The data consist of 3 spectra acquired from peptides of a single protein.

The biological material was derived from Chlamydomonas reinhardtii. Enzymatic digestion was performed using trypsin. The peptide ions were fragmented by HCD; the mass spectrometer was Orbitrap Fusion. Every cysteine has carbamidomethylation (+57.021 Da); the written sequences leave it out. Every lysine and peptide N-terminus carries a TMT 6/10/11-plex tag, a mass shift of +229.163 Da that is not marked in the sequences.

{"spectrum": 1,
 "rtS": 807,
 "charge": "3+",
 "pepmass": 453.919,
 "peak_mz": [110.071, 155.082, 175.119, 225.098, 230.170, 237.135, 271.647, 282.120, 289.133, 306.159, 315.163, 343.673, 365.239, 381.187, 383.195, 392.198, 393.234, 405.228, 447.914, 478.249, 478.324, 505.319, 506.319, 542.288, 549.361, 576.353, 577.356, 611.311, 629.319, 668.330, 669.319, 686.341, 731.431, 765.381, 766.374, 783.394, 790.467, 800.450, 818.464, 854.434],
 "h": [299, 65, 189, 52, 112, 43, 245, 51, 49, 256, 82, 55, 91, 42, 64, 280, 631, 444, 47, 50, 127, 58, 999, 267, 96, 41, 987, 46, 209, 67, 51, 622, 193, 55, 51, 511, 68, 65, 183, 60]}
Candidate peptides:
- YLAPGSHVMR	99%
Peak labels:
175.12 → y1+
306.16 → y2+
405.23 → y3+
542.29 → y4+
271.65 → y4++
629.32 → y5+
315.16 → y5++
686.34 → y6+
343.67 → y6++
783.39 → y7+
392.20 → y7++
854.43 → y8+
393.23 → b1+
506.32 → b2+
577.36 → b3+
731.43 → b5+
818.46 → b6+
289.13 → y2-NH3+
611.31 → y5-H2O+
668.33 → y6-H2O+
669.32 → y6-NH3+
765.38 → y7-H2O+
766.37 → y7-NH3+
383.20 → y7-H2O++
800.45 → b6-H2O+
365.24 → a1+
478.32 → a2+
549.36 → a3+
790.47 → a6+
447.91 → parent-H2O+++
155.08 → int(PG)
225.10 → int(SH)
237.14 → int(HV)
282.12 → int(GSH)
381.19 → int(GSHV)
110.07 → imm(H)
230.17 → tag ion

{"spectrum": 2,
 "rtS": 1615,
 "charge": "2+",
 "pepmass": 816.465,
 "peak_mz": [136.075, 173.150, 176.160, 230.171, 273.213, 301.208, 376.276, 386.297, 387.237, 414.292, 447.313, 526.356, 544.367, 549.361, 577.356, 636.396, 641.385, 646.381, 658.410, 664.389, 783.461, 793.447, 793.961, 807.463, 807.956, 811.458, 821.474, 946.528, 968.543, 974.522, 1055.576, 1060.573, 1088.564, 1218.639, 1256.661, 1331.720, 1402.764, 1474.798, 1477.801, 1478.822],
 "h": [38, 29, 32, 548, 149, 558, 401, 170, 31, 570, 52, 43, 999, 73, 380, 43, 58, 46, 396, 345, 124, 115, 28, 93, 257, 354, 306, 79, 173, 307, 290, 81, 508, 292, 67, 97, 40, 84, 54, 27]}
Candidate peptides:
- AIYSFYNPAK	99%
Peak labels:
376.28 → y1+
447.31 → y2+
544.37 → y3+
658.41 → y4+
821.47 → y5+
968.54 → y6+
1055.58 → y7+
1218.64 → y8+
1331.72 → y9+
301.21 → b1+
414.29 → b2+
577.36 → b3+
664.39 → b4+
811.46 → b5+
974.52 → b6+
1088.56 → b7+
1256.66 → b9+
526.36 → y3-H2O+
641.39 → y4-NH3+
646.38 → b4-H2O+
793.45 → b5-H2O+
273.21 → a1+
386.30 → a2+
549.36 → a3+
636.40 → a4+
783.46 → a5+
946.53 → a6+
1060.57 → a7+
807.46 → parent-H2O++
807.96 → parent-NH3++
136.08 → imm(Y)
230.17 → tag ion

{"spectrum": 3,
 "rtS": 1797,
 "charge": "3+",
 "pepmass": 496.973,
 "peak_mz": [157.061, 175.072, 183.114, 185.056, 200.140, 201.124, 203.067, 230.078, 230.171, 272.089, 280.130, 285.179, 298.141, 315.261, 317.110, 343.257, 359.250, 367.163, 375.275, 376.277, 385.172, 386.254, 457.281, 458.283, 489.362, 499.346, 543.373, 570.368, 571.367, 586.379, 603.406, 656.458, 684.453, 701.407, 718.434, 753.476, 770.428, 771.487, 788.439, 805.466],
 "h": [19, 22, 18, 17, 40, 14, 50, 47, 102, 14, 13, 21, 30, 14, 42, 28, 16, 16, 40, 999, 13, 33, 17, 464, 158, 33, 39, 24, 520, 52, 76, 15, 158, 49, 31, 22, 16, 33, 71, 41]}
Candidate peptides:
- LDILSDNIK	99%
Peak labels:
376.28 → y1+
489.36 → y2+
603.41 → y3+
718.43 → y4+
805.47 → y5+
343.26 → b1+
458.28 → b2+
571.37 → b3+
684.45 → b4+
771.49 → b5+
359.25 → y1-NH3+
586.38 → y3-NH3+
701.41 → y4-NH3+
788.44 → y5-NH3+
753.48 → b5-H2O+
315.26 → a1+
543.37 → a3+
656.46 → a4+
175.07 → int(SD-CO)
183.11 → int(LS-H2O)
185.06 → int(SD-H2O)
201.12 → int(LS)
203.07 → int(SD)
230.08 → int(DN)
317.11 → int(SDN)
230.17 → tag ion

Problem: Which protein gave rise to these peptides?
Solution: Hydroxyproline-rich cell wall protein (CHLRE_16g693600v5, A0A2K3CSD7).

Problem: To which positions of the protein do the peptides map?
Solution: LDILSDNIK (35-43), YLAPGSHVMR (44-53), AIYSFYNPAK (176-185).

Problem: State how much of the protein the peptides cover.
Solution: Of the 385 residues in the protein, the peptides cover 29, or 8%.